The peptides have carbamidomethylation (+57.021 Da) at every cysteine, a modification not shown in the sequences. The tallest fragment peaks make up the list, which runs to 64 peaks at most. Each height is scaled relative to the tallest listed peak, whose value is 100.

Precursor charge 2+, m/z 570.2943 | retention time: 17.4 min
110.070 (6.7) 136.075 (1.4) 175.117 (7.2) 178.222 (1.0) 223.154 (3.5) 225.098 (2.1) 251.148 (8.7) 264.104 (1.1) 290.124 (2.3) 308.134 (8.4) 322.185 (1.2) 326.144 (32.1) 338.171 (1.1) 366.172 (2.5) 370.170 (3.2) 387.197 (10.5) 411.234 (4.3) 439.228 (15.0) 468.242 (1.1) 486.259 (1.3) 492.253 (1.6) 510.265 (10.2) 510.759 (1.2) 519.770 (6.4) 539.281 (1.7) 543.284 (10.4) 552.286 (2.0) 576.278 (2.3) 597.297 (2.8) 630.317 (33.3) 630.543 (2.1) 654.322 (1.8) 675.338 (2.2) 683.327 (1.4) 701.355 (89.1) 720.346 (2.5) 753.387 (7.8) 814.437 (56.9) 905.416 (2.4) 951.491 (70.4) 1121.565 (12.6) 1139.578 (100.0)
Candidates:
* SHTIAAQGGINA (prob. 0.45)
* none of these (prob. 0.55)
Precursor neutral mass: 1138.574 Da
Explained peaks:
- immonium H, 110.07
- b2, 225.10
- b3-18, 308.13
- b3, 326.14
- a4, 411.23
- b4, 439.23
- b5-18, 492.25
- b5, 510.27
- y7, 630.32
- y8, 701.36
- y9, 814.44
- parent, 1139.58

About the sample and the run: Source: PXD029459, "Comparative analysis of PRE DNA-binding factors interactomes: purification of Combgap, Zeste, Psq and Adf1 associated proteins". The sample is from Drosophila melanogaster. Affinity purification coupled to mass spectrometry was used to identify proteins associated with four Polycomb Response Element DNA-binding factors (Combgap, Psq, Zeste and Adf1) in Drosophila. Nuclear extracts from S2 cells were immunoprecipitated with polyclonal antibodies against each factor or with non-immune rabbit IgG as a control, each in triplicate. Sample details: strain: S2 cells; material: nuclear extract; extract: immunoprecipitation eluate. Enzyme used for proteolysis: trypsin. Acquisition was done on Orbitrap Fusion Lumos.